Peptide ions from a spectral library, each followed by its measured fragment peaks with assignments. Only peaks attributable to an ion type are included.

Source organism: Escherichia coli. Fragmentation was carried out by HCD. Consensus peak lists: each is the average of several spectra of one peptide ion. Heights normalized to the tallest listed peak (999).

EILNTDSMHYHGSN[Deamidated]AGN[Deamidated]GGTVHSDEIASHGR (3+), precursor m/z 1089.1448
    [1843.780,149] "b17"
    [1512.147,128] "y29++"
    [1455.609,148] "y28++"
    [1423.673,189] "y14 isotope"
    [1422.660,155] "y14"
    [1398.611,146] "b12"
    [1348.061,161] "y26++"
    [1290.553,206] "y25++"
    [1182.010,140] "y23++ isotope"
    [1181.522,185] "y23++"
    [1112.994,170] "y22++"
    [1108.508,268] "y10"
    [1083.143,999] "p-H2O+++"
    [1041.464,91] "b9"
    [1031.457,248] "y21++"
    [1008.439,380] "y29+++"
    [971.443,361] "y9"
    [971.092,128] "y28+++ isotope"
    [970.743,157] "y28+++"
    [884.422,113] "y8"
    [769.386,216] "y7"
    [712.339,535] "y14++ isotope"
    [711.839,516] "y14++"
    [554.759,193] "y10++"
    [527.266,125] "y5"
    [456.229,100] "y4"
    [243.134,259] "b2"
    [215.138,351] "a2"
How sure: 0.99

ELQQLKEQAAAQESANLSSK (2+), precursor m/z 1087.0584
    [1674.872,252] "y16"
    [1561.789,665] "y15"
    [1433.694,722] "y14"
    [1338.708,186] "b12"
    [1304.650,373] "y13"
    [1287.631,180] "y13-NH3"
    [1176.591,522] "y12"
    [1105.553,549] "y11"
    [1078.065,999] "p-H2O++"
    [1068.575,219] "b9"
    [1034.517,531] "y10"
    [997.533,286] "b8"
    [963.476,281] "y9"
    [957.489,211] "y18-NH3++"
    [869.476,314] "b7"
    [851.466,192] "b7-H2O"
    [835.418,307] "y8"
    [706.376,393] "y7"
    [619.344,208] "y6"
    [612.339,416] "b5"
    [594.325,197] "b5-H2O"
    [548.307,294] "y5"
    [499.252,358] "b4"
    [481.242,268] "b4-H2O"
    [434.263,237] "y4"
    [371.194,265] "b3"
    [353.183,413] "b3-H2O"
    [321.179,523] "y3"
    [257.125,282] "internal QQ"
    [234.146,232] "y2"
How sure: 0.99

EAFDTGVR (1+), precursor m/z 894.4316
    [877.409,25] "p-NH3"
    [876.420,151] "p-H2O"
    [765.388,63] "y7"
    [603.241,20] "b6-H2O"
    [564.232,18] "b5"
    [547.283,19] "y5"
    [530.258,23] "y5-NH3"
    [432.256,999] "y4"
    [415.230,74] "y4-NH3"
    [414.243,25] "y4-H2O"
    [364.150,10] "internal FDT"
    [331.209,50] "y3"
    [263.103,22] "internal FD"
    [258.145,21] "internal TGV"
    [201.087,36] "b2"
    [175.119,387] "y1"
    [120.081,74] "Imm-F"
    [112.087,57] "Imm-R-NH3"
    [72.081,45] "Imm-V"
How sure: 0.99

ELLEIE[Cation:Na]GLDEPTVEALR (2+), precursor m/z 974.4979
    [1589.765,94] "b14"
    [1561.773,80] "a14"
    [1333.634,111] "y12-NH3"
    [1199.629,120] "y11"
    [1163.546,154] "b10"
    [1135.554,87] "a10"
    [1034.500,570] "b9"
    [1016.487,97] "b9-H2O"
    [965.494,397] "p-H2O++"
    [914.495,426] "y8"
    [909.978,174] "y16++"
    [896.490,97] "y8-H2O"
    [785.451,366] "y7"
    [749.369,129] "b6"
    [732.372,135] "y13++"
    [721.376,95] "a6"
    [507.242,115] "internal LEIE[Cation:Na]"
    [485.262,102] "b4"
    [359.240,351] "y3"
    [338.208,97] "b3-H2O"
    [288.203,78] "y2"
    [271.177,96] "y2-NH3"
    [215.139,409] "a2"
    [175.119,999] "y1"
    [158.092,108] "y1-NH3"
    [112.087,77] "Imm-R-NH3"
    [102.055,83] "a1"
How sure: 0.99